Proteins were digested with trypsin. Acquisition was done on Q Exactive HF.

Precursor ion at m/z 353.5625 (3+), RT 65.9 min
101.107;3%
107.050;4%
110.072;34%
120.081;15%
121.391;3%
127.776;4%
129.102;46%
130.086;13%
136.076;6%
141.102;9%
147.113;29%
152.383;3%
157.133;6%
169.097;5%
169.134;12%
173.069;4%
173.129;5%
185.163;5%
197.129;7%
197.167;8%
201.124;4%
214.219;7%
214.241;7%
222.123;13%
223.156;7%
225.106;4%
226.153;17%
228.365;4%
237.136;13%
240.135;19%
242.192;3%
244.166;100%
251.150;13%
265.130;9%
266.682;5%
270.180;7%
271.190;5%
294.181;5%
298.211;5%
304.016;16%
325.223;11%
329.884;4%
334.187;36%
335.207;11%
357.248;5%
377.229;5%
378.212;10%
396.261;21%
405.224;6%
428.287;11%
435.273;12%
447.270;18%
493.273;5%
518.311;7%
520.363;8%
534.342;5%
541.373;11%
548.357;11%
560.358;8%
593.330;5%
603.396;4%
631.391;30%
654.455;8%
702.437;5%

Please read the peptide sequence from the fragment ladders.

From precursor m/z 353.5625 and charge 3+, the neutral mass comes to 1057.666 Da.

The y series is read from the C-terminus and starts from water plus a proton (19.018):
y1 147.113: +128.095 = K
y2 244.166: +97.053 = P
y3 357.248: +113.082 = L/I
y4 428.287: +71.039 = A
y5 541.373: +113.086 = L/I
y6 654.455: +113.082 = L/I
Final y -> MH+: 404.22 = a gap (residues unknown)

In the b series, reading runs from the N-terminus and begins at a proton (1.007):
b2 169.097: +168.090 = a mass that would fit A + P
b4 405.224: +236.127 = a mass that would fit H + V
b5 518.311: +113.087 = L/I
b6 631.391: +113.080 = L/I
b7 702.437: +71.046 = A
Going from the last b ion to the whole peptide (MH+ minus water): 338.23 = a gap (residues unknown)

These steps get as far as {168.090}{236.127}LLALPK, leaving the gaps open. Mass does not tell L from I, so L stands for either.

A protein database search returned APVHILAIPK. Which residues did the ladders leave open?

- AP: calculated 168.090, observed 168.090
- VH: calculated 236.127, observed 236.127
The whole peptide comes to 1057.665 Da, against 1057.666 measured.

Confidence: high
Identified fragments: {"Imm-K": 101.11, "Imm-H": 110.07, "y(1)-18": 129.10, "y(1)-17": 130.09, "a(2)": 141.10, "y(1)": 147.11, "b(2)": 169.10, "int. PV-28": 169.13, "int. PV": 197.13, "int. HI-28": 223.16, "y(2)-18": 226.15, "int. VH": 237.14, "y(2)": 244.17, "int. HI": 251.15, "y(5)^2": 271.19, "int. ILA": 298.21, "y(9)^3": 329.88, "int. PVH": 334.19, "y(3)": 357.25, "a(4)": 377.23, "y(7)^2": 396.26, "b(4)": 405.22, "y(4)": 428.29, "int. HILA": 435.27, "int. PVHI": 447.27, "b(5)": 518.31, "y(5)": 541.37, "int. PVHIL": 560.36, "a(6)": 603.40, "b(6)": 631.39, "y(6)": 654.46, "b(7)": 702.44}